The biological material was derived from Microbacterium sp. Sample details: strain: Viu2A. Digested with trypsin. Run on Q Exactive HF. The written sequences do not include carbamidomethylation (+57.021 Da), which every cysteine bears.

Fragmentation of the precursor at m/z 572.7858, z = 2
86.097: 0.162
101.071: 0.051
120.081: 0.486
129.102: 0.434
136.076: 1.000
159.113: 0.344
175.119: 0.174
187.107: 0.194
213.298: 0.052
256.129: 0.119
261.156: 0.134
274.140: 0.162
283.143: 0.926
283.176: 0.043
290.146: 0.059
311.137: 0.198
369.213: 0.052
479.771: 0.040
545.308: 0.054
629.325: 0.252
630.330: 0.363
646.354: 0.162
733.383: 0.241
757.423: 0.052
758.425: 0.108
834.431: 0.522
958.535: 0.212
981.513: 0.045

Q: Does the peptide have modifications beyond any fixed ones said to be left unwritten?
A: No modification to report.

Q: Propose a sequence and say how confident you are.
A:
* YFTSTGNLNK (confidence 99%)

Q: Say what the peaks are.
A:
- Imm-L/I, 86.097
- Imm-F, 120.081
- y1-18, 129.102
- Imm-Y, 136.076
- y2, 261.156
- a2, 283.143
- b2, 311.137
- y5, 545.308
- y6-17, 629.325
- y6, 646.354
- y7, 733.383
- y8, 834.431
- y9, 981.513